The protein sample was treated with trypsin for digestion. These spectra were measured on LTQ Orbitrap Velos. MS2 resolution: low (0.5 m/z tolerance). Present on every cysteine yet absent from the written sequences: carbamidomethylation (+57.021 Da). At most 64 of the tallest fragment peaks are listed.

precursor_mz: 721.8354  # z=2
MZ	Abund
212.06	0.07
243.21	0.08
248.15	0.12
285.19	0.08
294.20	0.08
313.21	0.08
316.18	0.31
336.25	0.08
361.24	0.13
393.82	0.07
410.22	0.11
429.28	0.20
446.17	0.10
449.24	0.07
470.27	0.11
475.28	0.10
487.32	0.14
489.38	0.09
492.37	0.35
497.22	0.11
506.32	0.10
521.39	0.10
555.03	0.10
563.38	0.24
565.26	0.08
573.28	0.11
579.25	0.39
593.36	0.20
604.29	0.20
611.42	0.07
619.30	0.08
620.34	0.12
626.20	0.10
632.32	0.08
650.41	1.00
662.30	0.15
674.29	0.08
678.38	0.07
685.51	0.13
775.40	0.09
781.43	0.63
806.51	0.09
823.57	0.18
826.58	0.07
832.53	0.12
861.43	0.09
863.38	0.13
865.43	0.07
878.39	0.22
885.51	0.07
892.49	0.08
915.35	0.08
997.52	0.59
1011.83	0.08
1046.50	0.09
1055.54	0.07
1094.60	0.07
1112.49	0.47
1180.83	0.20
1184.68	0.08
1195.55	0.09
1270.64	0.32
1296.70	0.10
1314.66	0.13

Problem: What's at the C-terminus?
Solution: Lysine, K.

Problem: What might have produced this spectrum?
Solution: TASADSEMASMITK (99%)

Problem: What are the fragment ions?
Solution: 243.21 b3-NH3; 248.15 y2; 313.21 b4-H2O; 361.24 y3; 446.17 b5; 475.28 y4-NH3; 492.37 y4; 579.25 y5; 632.32 y6-H2O; 650.41 y6; 662.30 b7; 775.40 b8-H2O; 781.43 y7; 892.49 y8-H2O; 997.52 y9; 1094.60 y10-H2O; 1112.49 y10; 1195.55 b12; 1270.64 y12; 1296.70 b13